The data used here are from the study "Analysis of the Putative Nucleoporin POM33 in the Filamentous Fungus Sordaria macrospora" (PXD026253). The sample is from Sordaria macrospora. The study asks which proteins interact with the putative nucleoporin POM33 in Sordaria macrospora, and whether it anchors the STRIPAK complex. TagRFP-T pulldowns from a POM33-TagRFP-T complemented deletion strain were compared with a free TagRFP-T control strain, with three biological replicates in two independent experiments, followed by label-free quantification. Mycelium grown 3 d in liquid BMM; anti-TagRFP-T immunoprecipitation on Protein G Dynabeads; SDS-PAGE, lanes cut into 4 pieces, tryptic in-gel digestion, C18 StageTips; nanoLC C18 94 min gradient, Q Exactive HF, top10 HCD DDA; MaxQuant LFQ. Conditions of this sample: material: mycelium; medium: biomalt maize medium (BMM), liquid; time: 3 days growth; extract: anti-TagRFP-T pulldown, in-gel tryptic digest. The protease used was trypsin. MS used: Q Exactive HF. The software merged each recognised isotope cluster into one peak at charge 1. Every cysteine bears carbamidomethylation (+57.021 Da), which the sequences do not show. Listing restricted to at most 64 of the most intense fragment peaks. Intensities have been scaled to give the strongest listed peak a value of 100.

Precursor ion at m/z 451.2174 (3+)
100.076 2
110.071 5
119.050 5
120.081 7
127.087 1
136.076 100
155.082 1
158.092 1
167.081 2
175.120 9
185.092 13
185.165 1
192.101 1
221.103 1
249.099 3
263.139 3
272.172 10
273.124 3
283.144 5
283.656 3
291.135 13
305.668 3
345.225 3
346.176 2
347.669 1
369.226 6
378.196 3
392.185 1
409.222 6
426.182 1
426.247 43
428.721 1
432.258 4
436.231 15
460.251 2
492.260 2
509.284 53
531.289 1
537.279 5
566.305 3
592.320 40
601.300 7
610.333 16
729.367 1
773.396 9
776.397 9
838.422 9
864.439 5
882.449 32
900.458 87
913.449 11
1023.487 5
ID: YFQHGSTAS(+27.99)GLR
How sure: 0.35
Lower-ranked matches: -
Precursor neutral mass: 1350.630 Da
What each peak is: 175.12 is y1; 345.23 is y3; 460.25 is y4; 531.29 is y5; 776.40 is y8; 913.45 is y9; 158.09 is y1-NH3; 283.14 is a2; 110.07 is H immonium; 120.08 is F immonium; 136.08 is Y immonium